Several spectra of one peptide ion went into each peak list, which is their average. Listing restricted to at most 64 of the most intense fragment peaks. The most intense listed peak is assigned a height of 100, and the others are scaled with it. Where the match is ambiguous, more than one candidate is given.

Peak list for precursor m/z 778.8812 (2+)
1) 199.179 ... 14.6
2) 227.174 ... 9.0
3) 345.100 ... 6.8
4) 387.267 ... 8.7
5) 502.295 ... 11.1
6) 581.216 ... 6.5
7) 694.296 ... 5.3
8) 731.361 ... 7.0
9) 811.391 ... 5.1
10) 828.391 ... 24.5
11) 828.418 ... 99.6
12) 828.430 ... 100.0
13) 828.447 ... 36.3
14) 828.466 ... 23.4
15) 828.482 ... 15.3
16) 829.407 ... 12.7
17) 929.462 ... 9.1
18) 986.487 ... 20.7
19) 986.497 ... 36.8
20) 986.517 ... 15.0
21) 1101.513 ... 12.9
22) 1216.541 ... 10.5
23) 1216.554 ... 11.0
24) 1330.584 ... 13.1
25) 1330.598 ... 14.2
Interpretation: LLNDDGTPNDDVIR
Conf.: very high
Alternatives: none in contention
Chemical formula: C64H105N19O26 | Calculated mass: 1555.7478 Da | Cleavages seen: 9 of 13
Identified fragments: 199.18 (a2), 227.17 (b2), 345.10 (internal-NDD), 387.27 (y3), 502.30 (y4), 731.36 (y6), 811.39 (y7-NH3), 828.42 (y7), 929.46 (y8), 986.49 (y9), 1101.51 (y10), 1216.54 (y11), 1330.58 (y12)

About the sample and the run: The analysed material came from Zea mays. The peptide ions were fragmented by CID.